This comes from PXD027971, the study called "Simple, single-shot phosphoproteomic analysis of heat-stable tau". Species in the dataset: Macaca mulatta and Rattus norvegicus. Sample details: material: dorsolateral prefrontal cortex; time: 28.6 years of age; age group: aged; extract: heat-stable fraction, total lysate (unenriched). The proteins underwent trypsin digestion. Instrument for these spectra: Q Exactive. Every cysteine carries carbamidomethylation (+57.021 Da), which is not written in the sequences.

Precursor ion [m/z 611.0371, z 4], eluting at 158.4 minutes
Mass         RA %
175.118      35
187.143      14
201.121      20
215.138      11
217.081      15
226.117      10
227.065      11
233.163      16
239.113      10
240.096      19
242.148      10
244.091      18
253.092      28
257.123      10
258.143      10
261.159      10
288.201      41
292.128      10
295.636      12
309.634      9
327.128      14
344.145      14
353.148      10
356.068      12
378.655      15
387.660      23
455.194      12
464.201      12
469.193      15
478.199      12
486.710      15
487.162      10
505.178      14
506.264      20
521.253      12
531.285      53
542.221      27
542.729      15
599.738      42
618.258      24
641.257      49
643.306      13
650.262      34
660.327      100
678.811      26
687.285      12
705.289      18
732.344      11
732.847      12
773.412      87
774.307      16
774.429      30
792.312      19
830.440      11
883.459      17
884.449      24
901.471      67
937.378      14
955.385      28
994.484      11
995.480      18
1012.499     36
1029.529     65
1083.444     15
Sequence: HN[Deamidated]HDLSSYQDTIQQLENELR
Probability correct: 0.95
Close rivals: none in contention
Modified residues: deamidation on N2 | Theoretical neutral mass: 2440.1255 Da | Intensity explained: 76% | Cleavages seen: 15 of 19 | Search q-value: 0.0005 | Measured neutral mass: 2440.119 Da | Residues whose order the peaks leave open: H1-N2, H3-D4, S7-Y8, N17-E18
Peak annotations: 175.118 is y1, 187.143 is TI-28 internal, 201.121 is LS internal, 215.138 is TI internal, 217.081 is DT internal, 242.148 is IQ internal, 244.091 is QD internal, 253.092 is b2, 257.123 is QQ internal, 288.201 is y2, 292.128 is YQ internal, 309.634 is b5^2+, 344.145 is b6-18^2+, 353.148 is b6^2+, 387.660 is b7-18^2+, 469.193 is b8-18^2+, 478.199 is b8^2+, 487.162 is b4-18, 505.178 is b4, 506.264 is y8-18^2+, 531.285 is y4, 542.221 is b9^2+, 599.738 is b10^2+, 618.258 is b5, 641.257 is b11-18^2+, 643.306 is y5-17, 650.262 is b11^2+, 660.327 is y5, 687.285 is b6-18, 705.289 is b6, 773.412 is y6, 774.307 is b7-18, 883.459 is y7-18, 884.449 is y7-17, 901.471 is y7, 937.378 is b8-18, 955.385 is b8, 1012.499 is y8-17, 1029.529 is y8, 1083.444 is b9